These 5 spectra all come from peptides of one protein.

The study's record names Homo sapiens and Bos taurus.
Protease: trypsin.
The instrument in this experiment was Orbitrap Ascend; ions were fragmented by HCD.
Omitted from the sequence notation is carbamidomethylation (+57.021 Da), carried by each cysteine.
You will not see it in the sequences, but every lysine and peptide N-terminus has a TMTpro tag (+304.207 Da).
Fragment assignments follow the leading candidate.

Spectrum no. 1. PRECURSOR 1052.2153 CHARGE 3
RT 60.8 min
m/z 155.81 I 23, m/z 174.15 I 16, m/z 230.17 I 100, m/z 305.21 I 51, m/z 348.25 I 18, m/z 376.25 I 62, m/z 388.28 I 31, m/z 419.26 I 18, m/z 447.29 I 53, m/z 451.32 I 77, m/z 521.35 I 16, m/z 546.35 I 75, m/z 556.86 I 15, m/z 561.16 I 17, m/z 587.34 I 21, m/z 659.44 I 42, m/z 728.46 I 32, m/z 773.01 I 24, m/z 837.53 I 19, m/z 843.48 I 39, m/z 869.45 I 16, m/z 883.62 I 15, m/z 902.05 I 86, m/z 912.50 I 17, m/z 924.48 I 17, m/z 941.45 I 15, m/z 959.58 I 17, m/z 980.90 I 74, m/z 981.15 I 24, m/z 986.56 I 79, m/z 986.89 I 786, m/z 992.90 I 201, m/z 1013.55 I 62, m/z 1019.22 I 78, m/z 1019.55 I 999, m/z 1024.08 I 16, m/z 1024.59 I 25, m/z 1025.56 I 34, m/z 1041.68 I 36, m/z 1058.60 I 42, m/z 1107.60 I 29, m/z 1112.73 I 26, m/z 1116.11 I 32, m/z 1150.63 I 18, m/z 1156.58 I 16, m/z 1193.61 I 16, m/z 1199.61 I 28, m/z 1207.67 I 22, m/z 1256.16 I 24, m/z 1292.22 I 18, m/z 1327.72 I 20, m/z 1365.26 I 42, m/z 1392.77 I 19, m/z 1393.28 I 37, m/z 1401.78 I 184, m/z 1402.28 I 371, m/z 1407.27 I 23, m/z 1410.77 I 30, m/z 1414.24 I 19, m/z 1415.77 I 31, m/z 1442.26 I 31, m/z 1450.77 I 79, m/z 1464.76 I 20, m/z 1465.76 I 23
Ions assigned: 451.32: y_1, 883.62: y_2, 1041.68: y_4, 521.35: y_4++, 1112.73: y_5, 556.86: y_5++, 773.01: y_6++, 837.53: y_7++, 902.05: y_8++, 959.58: y_9++, 1024.08: y_10++, 1107.60: y_11++, 376.25: b_1, 447.29: b_2, 546.35: b_3, 659.44: b_4, 941.45: b_6, 1058.60: y_11-H3PO4++, 1116.11: y_12-H3PO4++, 1156.58: y_12-NH3++, 1199.61: y_13-H3PO4++, 1256.16: y_14-H3PO4++, 728.46: b_5-H3PO4, 843.48: b_6-H3PO4, 348.25: a_1, 1019.55: precursor-H3PO4+++, 305.21: intact tag, 1024.59: y_10++ isotope
ID: AAVLS[Phospho]DS[Phospho]EDEEKASAKK
Conf.: confident, 99%

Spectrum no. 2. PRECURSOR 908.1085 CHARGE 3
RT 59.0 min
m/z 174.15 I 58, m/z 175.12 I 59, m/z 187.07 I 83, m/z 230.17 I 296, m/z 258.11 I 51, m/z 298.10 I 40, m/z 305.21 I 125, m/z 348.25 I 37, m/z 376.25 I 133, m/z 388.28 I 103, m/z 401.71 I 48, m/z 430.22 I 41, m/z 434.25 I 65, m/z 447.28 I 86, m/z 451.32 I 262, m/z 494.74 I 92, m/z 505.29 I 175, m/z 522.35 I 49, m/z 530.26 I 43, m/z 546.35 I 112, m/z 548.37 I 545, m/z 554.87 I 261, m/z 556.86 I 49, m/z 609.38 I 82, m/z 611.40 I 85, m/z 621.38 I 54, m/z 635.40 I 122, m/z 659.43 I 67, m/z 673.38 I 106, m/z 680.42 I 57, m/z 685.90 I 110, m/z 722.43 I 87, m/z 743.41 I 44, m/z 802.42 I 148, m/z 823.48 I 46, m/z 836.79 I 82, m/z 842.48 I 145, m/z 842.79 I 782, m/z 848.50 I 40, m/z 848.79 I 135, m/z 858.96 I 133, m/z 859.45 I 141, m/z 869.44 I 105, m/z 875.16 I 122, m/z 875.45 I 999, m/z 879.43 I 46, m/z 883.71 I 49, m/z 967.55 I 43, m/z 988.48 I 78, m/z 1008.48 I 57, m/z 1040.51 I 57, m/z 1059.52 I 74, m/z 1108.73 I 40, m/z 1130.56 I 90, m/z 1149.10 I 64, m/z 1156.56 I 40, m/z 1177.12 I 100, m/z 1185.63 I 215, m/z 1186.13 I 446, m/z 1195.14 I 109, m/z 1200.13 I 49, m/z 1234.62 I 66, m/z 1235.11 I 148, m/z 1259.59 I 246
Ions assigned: 451.32: y_1, 522.35: y_2, 609.38: y_3, 680.42: y_4, 556.86: y_5++, 621.38: y_6++, 685.90: y_7++, 743.41: y_8++, 376.25: b_1, 447.28: b_2, 546.35: b_3, 659.43: b_4, 1008.48: b_13-H3PO4++, 348.25: a_1, 875.45: precursor-H3PO4+++, 305.21: intact tag
ID: AAVLS[Phospho]DS[Phospho]EDEEKASAK
Conf.: confident, 99%

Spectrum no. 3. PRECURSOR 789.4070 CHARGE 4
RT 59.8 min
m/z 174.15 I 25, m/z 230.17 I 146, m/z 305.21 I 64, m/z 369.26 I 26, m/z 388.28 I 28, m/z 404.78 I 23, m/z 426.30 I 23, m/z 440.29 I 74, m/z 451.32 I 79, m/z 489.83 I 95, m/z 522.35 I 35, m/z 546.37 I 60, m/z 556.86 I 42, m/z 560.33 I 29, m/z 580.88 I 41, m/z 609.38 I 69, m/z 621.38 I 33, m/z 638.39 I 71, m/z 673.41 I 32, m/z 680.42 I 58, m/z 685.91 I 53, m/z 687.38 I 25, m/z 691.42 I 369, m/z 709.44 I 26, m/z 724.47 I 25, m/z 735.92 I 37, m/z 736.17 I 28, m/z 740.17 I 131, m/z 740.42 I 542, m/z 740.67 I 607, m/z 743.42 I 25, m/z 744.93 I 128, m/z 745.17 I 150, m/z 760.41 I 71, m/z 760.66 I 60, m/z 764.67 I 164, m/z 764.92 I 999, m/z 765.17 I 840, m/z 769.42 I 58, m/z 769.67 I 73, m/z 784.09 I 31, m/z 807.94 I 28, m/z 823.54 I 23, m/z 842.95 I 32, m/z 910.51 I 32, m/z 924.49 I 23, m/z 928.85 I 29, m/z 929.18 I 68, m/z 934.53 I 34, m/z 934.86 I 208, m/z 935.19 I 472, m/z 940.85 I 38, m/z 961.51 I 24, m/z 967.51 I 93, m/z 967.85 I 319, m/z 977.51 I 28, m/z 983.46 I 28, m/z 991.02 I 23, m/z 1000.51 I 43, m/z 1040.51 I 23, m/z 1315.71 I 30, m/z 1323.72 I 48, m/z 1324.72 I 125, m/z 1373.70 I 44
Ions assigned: 451.32: y_1, 522.35: y_2, 609.38: y_3, 680.42: y_4, 556.86: y_5++, 621.38: y_6++, 685.91: y_7++, 743.42: y_8++, 807.94: y_9++, 369.26: b_1++, 404.78: b_2++, 440.29: b_3++, 489.83: b_4++, 546.37: b_5++, 687.38: b_7++, 983.46: y_12-H3PO4++, 580.88: b_6-H3PO4++, 638.39: b_7-H3PO4++, 764.92: precursor-H3PO4++++, 305.21: intact tag, 765.17: precursor-H3PO4++++ isotope
ID: KAAVLS[Phospho]DS[Phospho]EDEEKASAK
Conf.: confident, 99%

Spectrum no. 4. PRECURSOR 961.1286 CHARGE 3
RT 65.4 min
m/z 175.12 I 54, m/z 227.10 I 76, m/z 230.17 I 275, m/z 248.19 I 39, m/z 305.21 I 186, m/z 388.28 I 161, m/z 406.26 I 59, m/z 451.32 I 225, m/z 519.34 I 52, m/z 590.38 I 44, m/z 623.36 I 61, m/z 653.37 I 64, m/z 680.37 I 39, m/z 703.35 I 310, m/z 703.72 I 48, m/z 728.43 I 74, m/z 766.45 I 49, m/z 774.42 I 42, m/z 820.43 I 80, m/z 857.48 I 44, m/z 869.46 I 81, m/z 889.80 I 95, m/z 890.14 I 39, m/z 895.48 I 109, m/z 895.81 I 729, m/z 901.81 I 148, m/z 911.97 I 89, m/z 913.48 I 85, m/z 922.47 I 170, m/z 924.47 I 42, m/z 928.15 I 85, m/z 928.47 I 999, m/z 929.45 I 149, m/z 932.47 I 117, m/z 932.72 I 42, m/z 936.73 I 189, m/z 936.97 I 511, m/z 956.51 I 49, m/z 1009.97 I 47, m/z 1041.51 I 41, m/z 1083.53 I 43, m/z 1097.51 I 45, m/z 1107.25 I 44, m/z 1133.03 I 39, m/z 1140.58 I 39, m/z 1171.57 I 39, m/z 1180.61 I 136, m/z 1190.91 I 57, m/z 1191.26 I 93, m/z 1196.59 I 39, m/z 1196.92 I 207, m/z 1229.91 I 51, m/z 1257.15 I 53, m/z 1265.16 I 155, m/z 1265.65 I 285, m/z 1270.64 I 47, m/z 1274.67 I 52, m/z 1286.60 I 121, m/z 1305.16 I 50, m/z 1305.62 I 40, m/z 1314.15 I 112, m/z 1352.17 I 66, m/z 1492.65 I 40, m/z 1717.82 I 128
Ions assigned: 451.32: y_1, 653.37: y_3, 766.45: y_4, 728.43: y_8++, 857.48: y_10++, 406.26: b_1, 519.34: b_2, 590.38: b_3, 913.48: y_11-NH3++, 956.51: y_12-H3PO4++, 1097.51: y_14-H3PO4++, 1133.03: y_15-H3PO4++, 774.42: b_5-H3PO4, 928.47: precursor-H3PO4+++, 305.21: intact tag
ID: TIAS[Phospho]DS[Phospho]EEEAGKELSDK
Conf.: confident, 99%

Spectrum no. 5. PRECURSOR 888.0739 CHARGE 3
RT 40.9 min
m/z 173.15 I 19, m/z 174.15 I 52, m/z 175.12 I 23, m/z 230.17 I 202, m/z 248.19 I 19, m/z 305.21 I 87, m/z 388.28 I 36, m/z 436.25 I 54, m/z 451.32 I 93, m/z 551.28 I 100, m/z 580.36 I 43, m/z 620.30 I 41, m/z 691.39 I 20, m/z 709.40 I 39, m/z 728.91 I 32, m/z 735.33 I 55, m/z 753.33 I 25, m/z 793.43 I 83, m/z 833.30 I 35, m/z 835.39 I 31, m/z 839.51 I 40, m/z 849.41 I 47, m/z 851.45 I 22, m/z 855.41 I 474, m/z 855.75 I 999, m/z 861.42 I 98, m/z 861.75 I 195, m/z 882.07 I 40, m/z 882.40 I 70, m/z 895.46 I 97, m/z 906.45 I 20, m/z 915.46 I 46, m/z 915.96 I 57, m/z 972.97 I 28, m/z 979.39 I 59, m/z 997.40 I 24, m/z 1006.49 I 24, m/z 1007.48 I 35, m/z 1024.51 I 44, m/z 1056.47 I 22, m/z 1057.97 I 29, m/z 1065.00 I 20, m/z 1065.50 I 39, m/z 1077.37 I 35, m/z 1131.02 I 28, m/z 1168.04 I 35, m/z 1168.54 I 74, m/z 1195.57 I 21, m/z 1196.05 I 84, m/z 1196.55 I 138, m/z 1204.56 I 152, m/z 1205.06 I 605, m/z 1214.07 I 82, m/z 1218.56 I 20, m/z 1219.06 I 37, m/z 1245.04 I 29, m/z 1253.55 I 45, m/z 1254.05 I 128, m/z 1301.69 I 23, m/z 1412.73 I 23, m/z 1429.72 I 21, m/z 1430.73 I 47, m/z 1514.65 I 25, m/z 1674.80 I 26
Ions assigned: 451.32: y_1, 580.36: y_2, 709.40: y_3, 895.46: y_5, 1024.51: y_6, 728.91: y_7++, 793.43: y_8++, 915.46: y_10++, 972.97: y_11++, 1056.47: y_12++, 436.25: b_1, 551.28: b_2, 833.30: b_4, 1077.37: b_6, 691.39: y_3-H2O, 1006.49: y_6-H2O, 1007.48: y_6-NH3, 906.45: y_10-H2O++, 1065.00: y_13-H3PO4++, 620.30: b_3-H3PO4, 735.33: b_4-H3PO4, 979.39: b_6-H3PO4, 835.39: b_9-H3PO4++, 855.41: precursor-H3PO4+++, 882.07: precursor-H2O+++, 882.40: precursor-NH3+++, 305.21: intact tag, 855.75: precursor-H3PO4+++ isotope, 915.96: y_10++ isotope, 1065.50: y_13-H3PO4++ isotope
ID: MDS[Phospho]DEDEKEGEEEK
Conf.: confident, 99%

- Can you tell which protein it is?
  Protein IWS1 homolog (IWS1, Q96ST2, Homo sapiens).

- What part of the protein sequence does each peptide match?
  MDSDEDEKEGEEEK (375-388), KAAVLSDSEDEEKASAK (393-409), AAVLSDSEDEEKASAK (394-409), AAVLSDSEDEEKASAKK (394-410), TIASDSEEEAGKELSDK (435-451).

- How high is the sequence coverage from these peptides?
  They account for 49 of the protein's 819 residues (6%).